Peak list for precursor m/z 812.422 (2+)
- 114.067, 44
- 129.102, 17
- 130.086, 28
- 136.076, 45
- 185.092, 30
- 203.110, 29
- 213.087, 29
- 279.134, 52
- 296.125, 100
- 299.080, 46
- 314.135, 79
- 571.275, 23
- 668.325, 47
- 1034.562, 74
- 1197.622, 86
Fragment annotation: 136.08: imm(Y), 185.09: a2, 213.09: b2, 296.13: b3-H2O, 314.14: b3, 571.28: y6, 668.33: y7, 1034.56: y10, 1197.62: y11
Peptide call: DPTIYPLRPPPSPSS
Conf.: 0.90
Chemical formula: C74H114N18O23
Calculated mass: 1622.8304 Da
Matched intensity: 70%
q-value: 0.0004
Cleavage: one end was not made by the enzyme

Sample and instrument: The biological material was derived from Rattus norvegicus. Experimental condition: method: nanoLC-MS/MS, data-dependent acquisition, label-free. The digesting enzyme was trypsin.